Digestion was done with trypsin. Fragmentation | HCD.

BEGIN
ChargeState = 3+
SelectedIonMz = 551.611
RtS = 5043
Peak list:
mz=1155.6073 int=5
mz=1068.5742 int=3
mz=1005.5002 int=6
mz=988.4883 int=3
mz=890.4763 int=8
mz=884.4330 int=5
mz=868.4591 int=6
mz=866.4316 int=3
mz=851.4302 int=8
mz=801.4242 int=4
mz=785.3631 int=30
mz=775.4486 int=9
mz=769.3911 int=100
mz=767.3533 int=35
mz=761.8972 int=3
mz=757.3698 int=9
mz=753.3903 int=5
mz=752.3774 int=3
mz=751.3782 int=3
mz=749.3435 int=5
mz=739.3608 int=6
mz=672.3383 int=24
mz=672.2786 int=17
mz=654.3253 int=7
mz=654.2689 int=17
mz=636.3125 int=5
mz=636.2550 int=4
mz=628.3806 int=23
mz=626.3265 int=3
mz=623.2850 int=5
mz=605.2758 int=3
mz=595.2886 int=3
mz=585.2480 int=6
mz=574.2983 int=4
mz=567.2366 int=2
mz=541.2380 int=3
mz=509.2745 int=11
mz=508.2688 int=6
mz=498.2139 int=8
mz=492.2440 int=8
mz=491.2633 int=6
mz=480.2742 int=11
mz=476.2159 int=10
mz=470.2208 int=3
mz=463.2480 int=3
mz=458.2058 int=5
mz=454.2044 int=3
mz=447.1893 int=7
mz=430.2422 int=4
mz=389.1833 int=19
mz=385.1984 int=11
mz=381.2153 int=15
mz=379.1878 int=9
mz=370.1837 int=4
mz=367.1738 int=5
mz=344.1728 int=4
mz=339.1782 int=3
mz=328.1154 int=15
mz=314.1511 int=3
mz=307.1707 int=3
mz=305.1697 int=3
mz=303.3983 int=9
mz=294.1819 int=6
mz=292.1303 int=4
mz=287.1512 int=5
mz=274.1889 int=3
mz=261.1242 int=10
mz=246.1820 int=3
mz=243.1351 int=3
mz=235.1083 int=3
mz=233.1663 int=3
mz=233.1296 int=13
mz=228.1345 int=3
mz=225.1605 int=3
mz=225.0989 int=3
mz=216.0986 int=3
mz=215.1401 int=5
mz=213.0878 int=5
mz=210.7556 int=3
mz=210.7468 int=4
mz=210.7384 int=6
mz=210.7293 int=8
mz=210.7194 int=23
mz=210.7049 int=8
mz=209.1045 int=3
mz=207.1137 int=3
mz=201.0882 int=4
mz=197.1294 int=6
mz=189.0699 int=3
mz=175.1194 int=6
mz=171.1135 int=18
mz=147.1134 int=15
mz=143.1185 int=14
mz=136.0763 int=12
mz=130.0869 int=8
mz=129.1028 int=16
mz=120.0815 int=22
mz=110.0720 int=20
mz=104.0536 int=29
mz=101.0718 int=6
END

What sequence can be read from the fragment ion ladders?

The neutral mass is 1651.811 Da for the 3+ precursor at m/z 551.611.

Series: y; read from: C-terminus; start: water plus a proton (19.018):
y1 147.1134: +128.0956 = K
y2 294.1819: +147.0685 = F
y3 381.2153: +87.0334 = S
y4 509.2745: +128.0592 = Q
y5 672.3383: +163.0638 = Y
y6 769.3911: +97.0528 = P
y7 868.4591: +99.0680 = V
y9 1068.5742: +200.1151 = a gap consistent with L/I + S, or T + V
y10 1155.6073: +87.0331 = S
Subtracting the last y ion from MH+: 497.21 = an open gap

From the N-terminus, the b series, with one proton (1.007) as its origin:
b2 189.0699: +188.0626 = a gap consistent with G + M, or S + T
b? 498.2139: +309.1440 = an open gap
b? 585.2480: +87.0341 = S
b? 672.2786: +87.0306 = S
b? 785.3631: +113.0845 = L/I
b? 884.4330: +99.0699 = V

From these steps alone: <gap 188.0626><gap 309.1440>SSLVPYQSFK. L is written for L/I.

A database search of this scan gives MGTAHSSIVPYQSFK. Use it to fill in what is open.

188.0626 Da is MG, whose residues add up to 188.062.
309.1440 Da is TAH, whose residues add up to 309.144.
Whole peptide: calculated 1651.803 Da, measured 1651.811.

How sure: firm, 99%
Ion assignments: {"147.1134": "y1", "294.1819": "y2", "381.2153": "y3", "509.2745": "y4", "672.3383": "y5", "769.3911": "y6", "385.1984": "y6++", "868.4591": "y7", "1068.5742": "y9", "1155.6073": "y10", "189.0699": "b2", "498.2139": "b5", "585.2480": "b6", "672.2786": "b7", "785.3631": "b8", "884.4330": "b9", "129.1028": "y1-H2O", "130.0869": "y1-NH3", "491.2633": "y4-H2O", "492.2440": "y4-NH3", "654.3253": "y5-H2O", "751.3782": "y6-H2O", "851.4302": "y7-NH3", "567.2366": "b6-H2O", "654.2689": "b7-H2O", "767.3533": "b8-H2O", "470.2208": "a5", "757.3698": "a8", "197.1294": "int. VP", "207.1137": "int. SF-CO", "209.1045": "int. AH", "216.0986": "int. QS", "225.0989": "int. HS", "233.1296": "int. PY-CO", "235.1083": "int. SF", "261.1242": "int. PY", "292.1303": "int. YQ", "367.1738": "int. GTAH", "389.1833": "int. PYQ", "476.2159": "int. PYQS", "623.2850": "int. PYQSF", "101.0718": "Q immonium", "104.0536": "M immonium", "110.0720": "H immonium", "120.0815": "F immonium", "136.0763": "Y immonium"}